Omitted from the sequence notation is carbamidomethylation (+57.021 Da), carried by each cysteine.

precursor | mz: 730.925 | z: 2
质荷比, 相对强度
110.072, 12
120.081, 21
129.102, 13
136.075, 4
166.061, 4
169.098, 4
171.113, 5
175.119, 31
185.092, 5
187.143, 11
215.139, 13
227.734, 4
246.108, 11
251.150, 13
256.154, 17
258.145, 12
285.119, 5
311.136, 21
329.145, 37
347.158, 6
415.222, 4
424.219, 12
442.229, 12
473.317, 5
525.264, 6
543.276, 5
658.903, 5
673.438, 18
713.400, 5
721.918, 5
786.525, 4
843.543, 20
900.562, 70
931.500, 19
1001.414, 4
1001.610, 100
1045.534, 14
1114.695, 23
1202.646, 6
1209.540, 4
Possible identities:
* SGTTLTGGLSLGLKR 0.99
PTMs: none; Backbone bonds with an ion: 11 of 14; From protein: Undecaprenyl-diphosphatase (uppP, Q1CY86); Position in protein: 169-183; Species: Myxococcus xanthus; Neutral mass: 1459.835 Da; Residues whose order the peaks leave open: S1-G2, S10-L11, L13-K14
Labelled peaks: y10 (1001.610), y9 (900.562), b4-18 (329.145), y1 (175.119), y11 (1114.695), y8 (843.543), y6 (673.438), b12 (1045.534), int(TL) (215.139), b5-18 (442.229), int(GLS) (258.145), int(TL-28) (187.143), b3 (246.108), b4 (347.158), y4 (473.317), b6-18 (543.276), int(GL) (171.113), parent-18(2+) (721.918), y13(2+) (658.903), y7 (786.525)

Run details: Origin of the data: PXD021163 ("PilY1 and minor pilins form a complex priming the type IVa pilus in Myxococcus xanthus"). Source organism: Myxococcus xanthus DK 1622. Sample conditions: strain: DK1622 derivative. The digesting enzyme was trypsin. The mass spectrometer was Q Exactive.